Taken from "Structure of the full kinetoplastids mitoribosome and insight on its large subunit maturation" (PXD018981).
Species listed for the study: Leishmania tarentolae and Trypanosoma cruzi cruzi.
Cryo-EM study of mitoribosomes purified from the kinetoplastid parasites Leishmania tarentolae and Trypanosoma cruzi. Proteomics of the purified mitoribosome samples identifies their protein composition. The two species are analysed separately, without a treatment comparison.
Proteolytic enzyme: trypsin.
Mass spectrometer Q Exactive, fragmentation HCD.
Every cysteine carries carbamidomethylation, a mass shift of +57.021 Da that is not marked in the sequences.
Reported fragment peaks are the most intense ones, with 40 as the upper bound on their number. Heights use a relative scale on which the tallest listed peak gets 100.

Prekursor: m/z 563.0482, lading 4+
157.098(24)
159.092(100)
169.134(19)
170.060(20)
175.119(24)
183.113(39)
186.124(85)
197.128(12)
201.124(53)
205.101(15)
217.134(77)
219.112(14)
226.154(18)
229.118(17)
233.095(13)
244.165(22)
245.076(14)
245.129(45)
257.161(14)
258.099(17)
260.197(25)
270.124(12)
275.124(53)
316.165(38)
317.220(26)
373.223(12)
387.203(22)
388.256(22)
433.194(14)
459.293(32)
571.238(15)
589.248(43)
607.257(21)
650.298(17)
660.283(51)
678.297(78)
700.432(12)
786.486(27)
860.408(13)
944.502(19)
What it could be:
- HHSASSAPFAALKEDLQAAGKL [fairly high, 90%]
Modified residues: none | Elemental formula: C99H157N29O31 | Error: +1.6 ppm | Matched intensity: 41% | Cleavages seen: 10 of 21 | Protein match: G domain-containing protein (LtaPh_3009700, A0A640KLT9) | Position in protein: 976-997 | Measured neutral mass: 2248.164 Da
Fragment ions:
257.16  internal AGK
260.20  y2
275.12  b2
316.17  internal APF
317.22  y3
387.20  internal APFA
388.26  y4
433.19  b4
459.29  y5
589.25  b6-H2O
607.26  b6
650.30  a7
660.28  b7-H2O
678.30  b7
700.43  y7
944.50  y9